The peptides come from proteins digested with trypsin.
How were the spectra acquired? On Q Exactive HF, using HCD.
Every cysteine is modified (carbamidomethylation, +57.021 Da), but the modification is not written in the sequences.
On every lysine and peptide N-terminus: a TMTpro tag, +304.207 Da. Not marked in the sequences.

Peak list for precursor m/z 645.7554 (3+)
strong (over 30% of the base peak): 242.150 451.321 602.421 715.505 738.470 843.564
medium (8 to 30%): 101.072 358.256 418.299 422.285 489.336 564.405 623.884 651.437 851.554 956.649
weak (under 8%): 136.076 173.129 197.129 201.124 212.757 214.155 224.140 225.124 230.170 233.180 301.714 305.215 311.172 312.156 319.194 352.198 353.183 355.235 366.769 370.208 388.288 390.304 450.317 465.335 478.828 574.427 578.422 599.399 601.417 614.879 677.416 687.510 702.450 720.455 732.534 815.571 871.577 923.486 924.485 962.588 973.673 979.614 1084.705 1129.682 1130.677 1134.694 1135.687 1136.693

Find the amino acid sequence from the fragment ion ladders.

Precursor: m/z 645.7554; charge: 3+; neutral mass: 1934.244 Da.

y series, read from the C-terminus, beginning at water plus a proton (19.018):
y1 451.321: +432.303 = K(+304.21)
y2 564.405: +113.084 = L/I
y3 651.437: +87.032 = S
y4 738.470: +87.033 = S
y5 851.554: +113.084 = L/I
y6 979.614: +128.060 = Q
From the last y ion to the intact peptide (MH+): 955.64 = residues left unassigned

b series (read from the N-terminus; start 1.007, a proton):
b1 418.299: +417.292 = L/I with the terminal +304.21
b2 489.336: +71.037 = A
b3 602.421: +113.085 = L/I
b4 715.505: +113.084 = L/I
b5 843.564: +128.059 = Q
b6 956.649: +113.085 = L/I
b7 1084.705: +128.056 = Q

Peptide: LALIQLQISSIK | calculated mass: 1934.243 Da. These steps cannot tell L from I.

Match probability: 0.99
Matched peaks: 101.072 -> immonium Q, 173.129 -> int(IS-CO), 201.124 -> int(IS), 214.155 -> int(IQ-CO), 242.150 -> int(IQ), 305.215 -> intact tag, 355.235 -> int(LIQ), 370.208 -> int(QLQ), 390.304 -> a1, 418.299 -> b1, 451.321 -> y1, 489.336 -> b2, 564.405 -> y2, 574.427 -> a3, 602.421 -> b3, 651.437 -> y3, 687.510 -> a4, 715.505 -> b4, 720.455 -> y4-H2O, 738.470 -> y4, 815.571 -> a5, 843.564 -> b5, 851.554 -> y5, 956.649 -> b6, 962.588 -> y6-NH3, 979.614 -> y6, 1084.705 -> b7